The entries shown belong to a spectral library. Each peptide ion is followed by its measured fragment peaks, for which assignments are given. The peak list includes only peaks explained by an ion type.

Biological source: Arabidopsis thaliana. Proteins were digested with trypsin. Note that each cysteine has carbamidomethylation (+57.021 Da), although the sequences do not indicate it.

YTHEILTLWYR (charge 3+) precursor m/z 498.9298
{858.43, 10} b_7
{840.42, 17} b_7-18
{757.39, 14} b_6
{738.39, 37} y_5
{644.30, 30} b_5
{637.34, 40} y_4
{606.82, 5} y_9-18^2
{531.22, 26} b_4
{524.26, 100} y_3
{507.23, 5} y_3-17
{492.93, 7} p-18^3
{481.24, 4} int. THEI
{429.72, 5} b_7^2
{402.18, 9} b_3
{338.18, 27} y_2
{321.15, 7} y_2-17
{254.12, 13} y_3-17^2
{227.18, 5} int. IL
{215.14, 4} int. LT
{199.18, 4} int. IL-28
{187.14, 13} int. LT-28
{175.12, 19} y_1
{159.09, 16} imm(W)
Reliability: firm, 99%